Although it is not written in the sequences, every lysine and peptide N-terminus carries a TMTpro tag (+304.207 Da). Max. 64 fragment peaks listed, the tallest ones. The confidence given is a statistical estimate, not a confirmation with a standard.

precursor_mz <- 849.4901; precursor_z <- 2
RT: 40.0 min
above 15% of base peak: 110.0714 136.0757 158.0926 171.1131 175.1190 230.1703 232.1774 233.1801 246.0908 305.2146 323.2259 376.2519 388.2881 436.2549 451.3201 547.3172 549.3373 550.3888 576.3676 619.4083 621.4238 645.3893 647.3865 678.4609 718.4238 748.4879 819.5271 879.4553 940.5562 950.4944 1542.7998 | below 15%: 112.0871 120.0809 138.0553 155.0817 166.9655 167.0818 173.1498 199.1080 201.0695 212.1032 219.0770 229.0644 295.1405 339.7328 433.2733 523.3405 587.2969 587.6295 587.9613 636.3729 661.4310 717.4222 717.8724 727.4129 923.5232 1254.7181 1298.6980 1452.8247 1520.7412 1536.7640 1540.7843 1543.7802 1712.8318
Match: MLSQDAPTVK
Estimated confidence: 99%
Other contenders: -
Formula: C62[13C]14H130N14[15N]4O22S | Theoretical neutral mass: 1696.9679 Da | Cleavages seen: 7 of 9 | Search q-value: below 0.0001 | Precursor neutral mass: 1696.966 Da | Residues the ladder does not order: Q4-D5, P7-T8
Peak identities: 305.2146 is whole tag; 451.3201 is y1; 879.4553 is b5; 436.2549 is b1; 748.4879 is y4; 550.3888 is y2; 950.4944 is b6; 819.5271 is y5; 549.3373 is b2; 636.3729 is b3

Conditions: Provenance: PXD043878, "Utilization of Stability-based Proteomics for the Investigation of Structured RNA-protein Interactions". The sample was sourced from Homo sapiens. Conditions of this sample: strain: LNCaP; material: nuclear lysate. The sample was digested using trypsin. Recorded with HCD fragmentation (instrument: Orbitrap Exploris 480).